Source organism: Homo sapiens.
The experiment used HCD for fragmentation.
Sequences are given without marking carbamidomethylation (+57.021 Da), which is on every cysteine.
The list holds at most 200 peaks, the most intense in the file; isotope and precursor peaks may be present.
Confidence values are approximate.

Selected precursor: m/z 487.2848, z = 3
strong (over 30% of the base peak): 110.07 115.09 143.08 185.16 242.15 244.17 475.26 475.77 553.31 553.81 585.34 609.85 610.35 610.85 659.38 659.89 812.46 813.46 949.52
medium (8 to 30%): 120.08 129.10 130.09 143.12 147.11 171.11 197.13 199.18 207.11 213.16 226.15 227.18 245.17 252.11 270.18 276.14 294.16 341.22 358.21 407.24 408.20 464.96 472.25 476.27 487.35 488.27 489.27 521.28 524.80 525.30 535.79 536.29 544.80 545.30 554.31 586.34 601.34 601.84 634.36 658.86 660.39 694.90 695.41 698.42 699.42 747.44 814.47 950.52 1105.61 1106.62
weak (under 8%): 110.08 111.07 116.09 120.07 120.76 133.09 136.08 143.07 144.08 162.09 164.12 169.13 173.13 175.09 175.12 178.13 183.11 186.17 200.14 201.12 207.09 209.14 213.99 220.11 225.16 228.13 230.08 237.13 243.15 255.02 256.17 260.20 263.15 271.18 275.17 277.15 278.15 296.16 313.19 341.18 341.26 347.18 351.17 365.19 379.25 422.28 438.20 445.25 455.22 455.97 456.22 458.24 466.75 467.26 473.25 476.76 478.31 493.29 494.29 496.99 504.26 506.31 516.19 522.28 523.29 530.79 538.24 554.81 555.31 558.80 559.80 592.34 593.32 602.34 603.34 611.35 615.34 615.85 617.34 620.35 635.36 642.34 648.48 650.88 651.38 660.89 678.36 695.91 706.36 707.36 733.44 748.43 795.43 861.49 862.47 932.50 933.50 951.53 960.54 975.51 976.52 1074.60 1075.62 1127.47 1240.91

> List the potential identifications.
AAVLGVHNLLNNPK
Chance of being right: 99%

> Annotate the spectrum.
y1: 147.11
y2: 244.17
y3: 358.21
y4: 472.25
y5: 585.34
y6: 698.42
y7: 812.46
y8: 949.52
y8^2: 475.26
y9^2: 524.80
y10: 1105.61
y10^2: 553.31
y11^2: 609.85
y12^2: 659.38
y13^2: 694.90
b2: 143.08
b3: 242.15
y1-18: 129.10
y1-17: 130.09
y2-18: 226.15
y3-17: 341.18
y4-17: 455.22
y7-17: 795.43
y8-17: 932.50
y8-17^2: 466.75
y11-17^2: 601.34
y12-17^2: 650.88
a2: 115.09
AV-28 internal: 143.12
AV internal: 171.11
VL-28 internal: 185.16
LL-28 internal: 199.18
NL-28 internal: 200.14
VH-28 internal: 209.14
VL internal: 213.16
LL internal: 227.18
NL internal: 228.13
VH internal: 237.13
HN internal: 252.11
VLG internal: 270.18
GVH internal: 294.16
NLL internal: 341.22
HNL internal: 365.19
LGVH internal: 407.24
GVHN internal: 408.20
immonium H: 110.07
immonium H 13C: 111.07
a2 13C: 116.09
b2 13C: 144.08
VL-28 internal 13C: 186.17
b3 13C: 243.15
y2 13C: 245.17
VLG internal 13C: 271.18
y8-17^2 13C: 467.26
y4 13C: 473.25
y8^2 13C: 475.77
y8^2 13C2: 476.27
y9^2 13C: 525.30
y10^2 13C: 553.81
y10^2 13C2: 554.31
y10^2 13C3: 554.81
y5 13C: 586.34
y11-17^2 13C: 601.84
y11-17^2 13C2: 602.34
y11^2 13C: 610.35
y11^2 13C2: 610.85
y11^2 13C3: 611.35
y12-17^2 13C: 651.38
y12^2 13C: 659.89
y12^2 13C2: 660.39
y12^2 13C3: 660.89
y13^2 13C: 695.41
y13^2 13C2: 695.91
y6 13C: 699.42
y7 13C: 813.46
y7 13C2: 814.47
y8-17 13C: 933.50
y8 13C: 950.52
y8 13C2: 951.53
y10 13C: 1106.62